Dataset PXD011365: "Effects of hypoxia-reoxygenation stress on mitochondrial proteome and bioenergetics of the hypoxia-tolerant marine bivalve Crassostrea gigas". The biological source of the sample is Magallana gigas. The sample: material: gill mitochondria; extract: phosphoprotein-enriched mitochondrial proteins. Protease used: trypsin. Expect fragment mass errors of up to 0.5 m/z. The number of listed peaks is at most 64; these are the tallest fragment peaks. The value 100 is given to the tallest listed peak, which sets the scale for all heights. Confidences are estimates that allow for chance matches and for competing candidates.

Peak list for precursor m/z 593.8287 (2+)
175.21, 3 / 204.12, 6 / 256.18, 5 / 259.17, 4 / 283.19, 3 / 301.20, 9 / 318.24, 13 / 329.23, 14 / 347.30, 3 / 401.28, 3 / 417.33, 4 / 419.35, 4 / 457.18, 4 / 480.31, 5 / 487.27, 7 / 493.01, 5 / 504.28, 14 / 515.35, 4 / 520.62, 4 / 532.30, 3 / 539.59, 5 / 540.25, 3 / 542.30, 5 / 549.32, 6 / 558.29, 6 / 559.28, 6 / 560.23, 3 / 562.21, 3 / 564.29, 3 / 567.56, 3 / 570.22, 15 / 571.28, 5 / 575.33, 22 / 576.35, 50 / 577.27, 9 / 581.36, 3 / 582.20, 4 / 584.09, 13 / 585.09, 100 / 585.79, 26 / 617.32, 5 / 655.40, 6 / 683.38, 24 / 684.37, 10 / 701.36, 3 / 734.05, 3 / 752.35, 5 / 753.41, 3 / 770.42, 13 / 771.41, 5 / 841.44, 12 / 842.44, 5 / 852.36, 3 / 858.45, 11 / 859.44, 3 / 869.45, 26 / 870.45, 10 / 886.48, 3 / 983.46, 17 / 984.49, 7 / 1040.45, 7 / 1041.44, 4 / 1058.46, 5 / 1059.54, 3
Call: RGDQILSVNGK
Certainty: 99%
Mods: none | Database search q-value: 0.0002 | Residues the ladder does not order: R1-D3
What each peak is: 204.12 -> y2 | 318.24 -> y3 | 417.33 -> y4 | 504.28 -> y5 | 617.32 -> y6 | 858.45 -> y8 | 329.23 -> b3 | 457.18 -> b4 | 570.22 -> b5 | 683.38 -> b6 | 770.42 -> b7 | 869.45 -> b8 | 983.46 -> b9 | 1040.45 -> b10 | 752.35 -> b7-H2O | 852.36 -> b8-NH3 | 542.30 -> a5 | 655.40 -> a6 | 301.20 -> a3 or y3-NH3 | 841.44 -> y8-NH3 or a8 | 585.09 -> parent-H2O²⁺ | 585.79 -> parent-NH3²⁺ | 571.28 -> b5 isotope | 684.37 -> b6 isotope | 771.41 -> b7 isotope | 859.44 -> y8 isotope | 870.45 -> b8 isotope | 984.49 -> b9 isotope | 1041.44 -> b10 isotope